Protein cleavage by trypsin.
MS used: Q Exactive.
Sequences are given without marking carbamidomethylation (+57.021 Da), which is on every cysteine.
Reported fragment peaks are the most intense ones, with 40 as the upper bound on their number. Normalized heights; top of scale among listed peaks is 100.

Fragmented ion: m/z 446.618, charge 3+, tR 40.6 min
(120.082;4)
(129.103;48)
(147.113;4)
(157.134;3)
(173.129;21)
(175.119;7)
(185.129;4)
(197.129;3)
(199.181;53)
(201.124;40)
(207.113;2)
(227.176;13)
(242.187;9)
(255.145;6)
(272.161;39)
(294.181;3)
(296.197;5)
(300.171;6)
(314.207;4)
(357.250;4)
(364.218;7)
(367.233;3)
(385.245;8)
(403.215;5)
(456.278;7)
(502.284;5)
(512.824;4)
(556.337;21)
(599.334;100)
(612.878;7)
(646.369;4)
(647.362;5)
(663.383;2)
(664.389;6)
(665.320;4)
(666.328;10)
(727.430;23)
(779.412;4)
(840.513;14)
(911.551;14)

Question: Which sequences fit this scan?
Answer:
1. LLSLALKPVMPR	0.99

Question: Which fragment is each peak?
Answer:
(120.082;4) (?)
(129.103;48) (?)
(147.113;4) (?)
(157.134;3) (int(LA-CO))
(173.129;21) (int(LS-CO))
(175.119;7) (y1)
(185.129;4) (int(LA))
(197.129;3) (int(PV))
(199.181;53) (a2)
(201.124;40) (int(LS))
(207.113;2) (?)
(227.176;13) (b2)
(242.187;9) (int(LK))
(255.145;6) (y2-NH3)
(272.161;39) (int(SLA))
(294.181;3) (?)
(296.197;5) (b3-H2O)
(300.171;6) (y5²⁺)
(314.207;4) (b3)
(357.250;4) (?)
(364.218;7) (y6²⁺)
(367.233;3) (?)
(385.245;8) (int(LSLA))
(403.215;5) (y3)
(456.278;7) (y8²⁺)
(502.284;5) (y4)
(512.824;4) (y9²⁺)
(556.337;21) (y10²⁺)
(599.334;100) (y5)
(612.878;7) (y11²⁺)
(646.369;4) (?)
(647.362;5) (?)
(663.383;2) (?)
(664.389;6) (?)
(665.320;4) (?)
(666.328;10) (?)
(727.430;23) (y6)
(779.412;4) (?)
(840.513;14) (y7)
(911.551;14) (y8)